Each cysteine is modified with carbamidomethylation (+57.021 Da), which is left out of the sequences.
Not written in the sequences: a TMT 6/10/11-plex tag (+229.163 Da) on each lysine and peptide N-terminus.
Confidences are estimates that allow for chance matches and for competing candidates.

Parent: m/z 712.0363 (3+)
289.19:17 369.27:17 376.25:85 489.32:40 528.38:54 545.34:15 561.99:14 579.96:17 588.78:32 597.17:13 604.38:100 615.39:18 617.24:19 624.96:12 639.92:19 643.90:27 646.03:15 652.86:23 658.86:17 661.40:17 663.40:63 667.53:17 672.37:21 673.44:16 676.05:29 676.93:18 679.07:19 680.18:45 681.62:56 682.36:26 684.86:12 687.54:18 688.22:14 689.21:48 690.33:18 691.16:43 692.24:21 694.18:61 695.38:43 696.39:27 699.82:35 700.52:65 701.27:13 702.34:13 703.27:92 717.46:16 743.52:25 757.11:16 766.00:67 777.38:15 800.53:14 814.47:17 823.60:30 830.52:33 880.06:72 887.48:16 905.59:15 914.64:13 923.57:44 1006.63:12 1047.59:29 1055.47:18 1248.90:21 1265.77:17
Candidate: QAVSQGSSDSQILDLSNR (0.99)
Chemical formula: C84[13C]4H149N26[15N]O34 | Mass error: +0.3 ppm | Bond coverage: 13 of 17 | Peptide ends: one end was not made by the enzyme | Residues the ladder does not order: Q1-V3, S8-D9, N17-R18
Assignments: 289.19: y2 | 376.25: y3 | 489.32: y4 | 528.38: b3 | 545.34: b9^2 | 579.96: b10-H2O^2 | 588.78: b10^2 | 604.38: y5 | 615.39: b4 | 643.90: b11-H2O^2 | 652.86: b11^2 | 658.86: y12-H2O^2 | 687.54: y13-H2O^2 | 700.52: b12-H2O^2 | 717.46: y6 | 743.52: b5 | 757.11: b13-H2O^2 | 766.00: b13^2 | 800.53: b6 | 814.47: b14-H2O^2 | 823.60: b14^2 | 830.52: y7 | 880.06: b15^2 | 887.48: b7 | 914.64: b16-H2O^2 | 923.57: b16^2

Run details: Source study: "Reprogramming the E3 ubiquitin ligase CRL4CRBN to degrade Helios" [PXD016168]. Taxonomy: Homo sapiens. The sample: run type: fraction series; strain: Jurkat; material: cells; health: T-cell acute lymphoblastic leukemia cell line; time: 4 hours; tmt channels: vehicle (DMSO) x3, ALV1 1 µM, ALV2 1 µM; fraction: 19. Digest: trypsin. Precursors were fragmented using CID; instrument: Orbitrap Fusion Lumos. Fragment tolerance: 0.5 m/z.